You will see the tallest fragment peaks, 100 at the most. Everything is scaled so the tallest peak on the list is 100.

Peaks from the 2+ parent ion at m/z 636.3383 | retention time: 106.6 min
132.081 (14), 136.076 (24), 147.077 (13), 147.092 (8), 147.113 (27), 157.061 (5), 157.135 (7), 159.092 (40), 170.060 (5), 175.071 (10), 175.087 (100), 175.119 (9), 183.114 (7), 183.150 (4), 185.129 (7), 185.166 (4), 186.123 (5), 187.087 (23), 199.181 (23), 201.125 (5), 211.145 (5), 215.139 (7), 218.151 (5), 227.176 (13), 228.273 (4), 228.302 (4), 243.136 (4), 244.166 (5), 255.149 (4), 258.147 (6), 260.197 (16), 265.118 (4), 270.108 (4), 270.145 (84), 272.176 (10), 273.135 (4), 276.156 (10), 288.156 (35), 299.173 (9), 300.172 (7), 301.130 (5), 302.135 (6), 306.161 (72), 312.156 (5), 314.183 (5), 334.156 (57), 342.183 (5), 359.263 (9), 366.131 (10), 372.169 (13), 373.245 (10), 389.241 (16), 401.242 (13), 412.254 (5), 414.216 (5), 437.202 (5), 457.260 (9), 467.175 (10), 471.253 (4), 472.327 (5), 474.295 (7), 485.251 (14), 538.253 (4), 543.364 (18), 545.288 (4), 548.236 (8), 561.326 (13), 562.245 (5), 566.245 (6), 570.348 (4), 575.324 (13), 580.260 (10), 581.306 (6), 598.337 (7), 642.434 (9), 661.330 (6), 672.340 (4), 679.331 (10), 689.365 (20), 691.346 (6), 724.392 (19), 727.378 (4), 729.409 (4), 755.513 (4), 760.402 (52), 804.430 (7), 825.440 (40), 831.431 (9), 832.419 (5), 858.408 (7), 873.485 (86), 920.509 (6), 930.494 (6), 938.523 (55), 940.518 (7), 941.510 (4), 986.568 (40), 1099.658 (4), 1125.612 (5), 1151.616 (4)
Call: FWLTYSDVLK 0.99
Calculated mass: 1270.6598 Da | Bonds covered: 8 of 9 | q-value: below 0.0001 | Neutral mass: 1270.662 Da | Order taken from the database: F1-W2
Labelled peaks:
306.161  a2
334.156  b2
938.523  y8
159.092  immonium W
825.440  y7
147.113  y1
136.076  immonium Y
724.392  y6
260.197  y2
561.326  y5
467.175  internal TYSD
366.131  internal YSD
457.260  y4-NH3
359.263  y3
474.295  y4
920.509  y8-H2O
302.135  internal SDV
Likely also present: GKLPIINNDGELVALIAR, charge 3, m/z 636.04; its peaks: y1 175.119, b2 186.123, y4 472.327, y5 543.364, y6 642.434, y7 755.513, b11 1151.616

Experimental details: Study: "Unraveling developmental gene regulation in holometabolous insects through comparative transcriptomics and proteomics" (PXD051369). The sample was taken from Bombyx mori. Conditions of this sample: material: whole animal; time: pupa, day 3 post-pupation; stage: pupa. enzyme=trypsin. Spectra from Orbitrap Exploris 480, fragmentation method HCD.